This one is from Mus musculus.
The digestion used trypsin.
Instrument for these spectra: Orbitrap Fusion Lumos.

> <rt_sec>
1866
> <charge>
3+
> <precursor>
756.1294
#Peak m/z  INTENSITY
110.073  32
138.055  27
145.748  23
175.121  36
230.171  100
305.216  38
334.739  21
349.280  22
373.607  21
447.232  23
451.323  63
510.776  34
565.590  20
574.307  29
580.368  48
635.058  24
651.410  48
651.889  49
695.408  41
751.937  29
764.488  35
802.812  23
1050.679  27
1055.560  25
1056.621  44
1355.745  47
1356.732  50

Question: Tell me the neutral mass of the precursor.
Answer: 2265.366 Da, from (m/z − 1.00728) × 3.

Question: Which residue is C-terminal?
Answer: K, lysine.

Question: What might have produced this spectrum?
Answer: [+304.2071]-LK[+304.2071]AEHDSILAEK[+304.2071]
Confidence in the match: very strong

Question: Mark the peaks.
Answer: 451.323 [y_1], 651.889 [b_6²⁺], 580.368 [y_2], 651.410 [y_3], 695.408 [b_7²⁺], 305.216 [cleaved tag], 764.488 [y_4], 110.073 [H immonium], 751.937 [b_8²⁺], 1050.679 [b_4]